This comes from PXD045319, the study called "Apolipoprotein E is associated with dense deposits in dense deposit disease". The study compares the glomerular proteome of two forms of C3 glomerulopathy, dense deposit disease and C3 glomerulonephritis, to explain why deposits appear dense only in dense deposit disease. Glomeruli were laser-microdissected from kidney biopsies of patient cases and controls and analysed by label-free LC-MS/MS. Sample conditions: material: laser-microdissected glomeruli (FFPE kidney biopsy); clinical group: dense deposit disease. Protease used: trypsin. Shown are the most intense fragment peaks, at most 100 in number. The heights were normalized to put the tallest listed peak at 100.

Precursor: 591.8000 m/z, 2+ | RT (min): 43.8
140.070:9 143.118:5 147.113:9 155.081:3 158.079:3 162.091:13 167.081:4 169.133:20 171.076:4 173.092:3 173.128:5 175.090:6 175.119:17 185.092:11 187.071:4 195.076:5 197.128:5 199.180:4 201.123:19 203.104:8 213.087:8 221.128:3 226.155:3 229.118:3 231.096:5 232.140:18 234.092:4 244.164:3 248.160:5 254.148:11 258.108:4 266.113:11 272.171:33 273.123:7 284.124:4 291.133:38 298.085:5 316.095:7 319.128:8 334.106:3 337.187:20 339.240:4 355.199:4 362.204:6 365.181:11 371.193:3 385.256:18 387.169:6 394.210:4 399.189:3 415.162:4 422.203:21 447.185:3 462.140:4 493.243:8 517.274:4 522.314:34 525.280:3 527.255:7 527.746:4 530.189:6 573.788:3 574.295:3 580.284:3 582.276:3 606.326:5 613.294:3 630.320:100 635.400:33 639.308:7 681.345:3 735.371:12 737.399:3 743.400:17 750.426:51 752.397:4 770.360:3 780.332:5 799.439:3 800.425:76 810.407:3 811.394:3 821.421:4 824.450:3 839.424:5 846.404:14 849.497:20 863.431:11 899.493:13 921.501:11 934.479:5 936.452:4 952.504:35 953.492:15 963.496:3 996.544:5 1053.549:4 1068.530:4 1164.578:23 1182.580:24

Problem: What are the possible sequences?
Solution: ETCVDLHLPR
Confidence: 99%
Also possible: none in contention

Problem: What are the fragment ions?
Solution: y_1 (175.119), y_2 (272.171), y_3 (385.256), y_4 (522.314), y_5 (635.400), y_6 (750.426), y_7 (849.497), y_8 (952.504), y_9 (1053.549), b_2 (231.096), b_3 (334.106), b_2-H2O (213.087), b_3-H2O (316.095), b_4-H2O (415.162), b_5-H2O (530.189), b_7-H2O (780.332), a_2 (203.104)

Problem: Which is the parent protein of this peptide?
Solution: Serpin B4 (SERPINB4, P48594), residues 277 to 286.

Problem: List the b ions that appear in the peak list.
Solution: b2 and b3.

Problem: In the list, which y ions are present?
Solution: y1, y2, y3, y4, y5, y6, y7, y8 and y9.